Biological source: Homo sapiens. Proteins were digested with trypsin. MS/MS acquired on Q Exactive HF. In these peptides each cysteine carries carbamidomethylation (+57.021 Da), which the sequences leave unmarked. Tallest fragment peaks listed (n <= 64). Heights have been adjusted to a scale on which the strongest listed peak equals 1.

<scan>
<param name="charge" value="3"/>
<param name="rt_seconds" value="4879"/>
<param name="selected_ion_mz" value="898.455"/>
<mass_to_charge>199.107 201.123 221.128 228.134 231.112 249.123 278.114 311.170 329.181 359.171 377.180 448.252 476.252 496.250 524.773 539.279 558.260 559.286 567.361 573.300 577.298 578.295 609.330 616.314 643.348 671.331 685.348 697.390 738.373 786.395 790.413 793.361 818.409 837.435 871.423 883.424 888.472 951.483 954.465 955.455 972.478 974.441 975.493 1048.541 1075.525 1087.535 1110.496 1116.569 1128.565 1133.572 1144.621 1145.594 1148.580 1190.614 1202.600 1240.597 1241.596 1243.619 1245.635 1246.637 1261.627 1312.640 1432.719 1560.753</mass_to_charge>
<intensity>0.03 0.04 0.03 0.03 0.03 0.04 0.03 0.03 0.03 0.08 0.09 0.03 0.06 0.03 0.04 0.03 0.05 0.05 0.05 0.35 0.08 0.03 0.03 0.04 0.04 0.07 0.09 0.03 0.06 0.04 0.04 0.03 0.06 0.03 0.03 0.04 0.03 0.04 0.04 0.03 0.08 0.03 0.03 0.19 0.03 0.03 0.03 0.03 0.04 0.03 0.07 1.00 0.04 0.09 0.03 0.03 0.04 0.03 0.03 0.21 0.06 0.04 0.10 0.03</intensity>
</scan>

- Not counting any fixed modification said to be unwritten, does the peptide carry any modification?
  Yes. Reportable: deamidation on Q19.

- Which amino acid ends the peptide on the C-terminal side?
  R = arginine.

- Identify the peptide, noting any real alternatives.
  FTQVTPTSLSAQWTPPNVQ[+0.9840]LTGYR - 0.99

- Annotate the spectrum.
  - 199.11: internal TP
- 201.12: internal VT
- 221.13: a(2)
- 228.13: internal QV
- 231.11: b(2)-H2O
- 249.12: b(2)
- 311.17: internal PNV
- 329.18: internal TQV
- 359.17: b(3)-H2O
- 377.18: b(3)
- 448.25: a(4)
- 476.25: b(4)
- 496.25: y(4)
- 524.77: y(9)^2
- 559.29: b(5)-H2O
- 573.30: y(10)^2
- 577.30: b(5)
- 609.33: y(5)
- 738.37: y(6)
- 837.44: y(7)
- 951.48: y(8)
- 1048.54: y(9)
- 1116.57: b(11)-NH3
- 1128.57: y(10)-NH3
- 1133.57: b(11)
- 1145.59: y(10)
- 1243.62: b(12)-H2O
- 1246.64: y(11)
- 1261.63: b(12)
- 1432.72: y(12)
- 1560.75: y(13)

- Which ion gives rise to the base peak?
  What appears at m/z 1145.594 is y(10), namely the last 10 residues (PPNVQLTGYR), charge 1+.

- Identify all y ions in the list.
  y4, y5, y6, y7, y8, y9, y10, y11, y12 and y13.

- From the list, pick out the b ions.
  b2, b3, b4, b5, b11 and b12.

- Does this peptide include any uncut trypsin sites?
  No missed cleavages.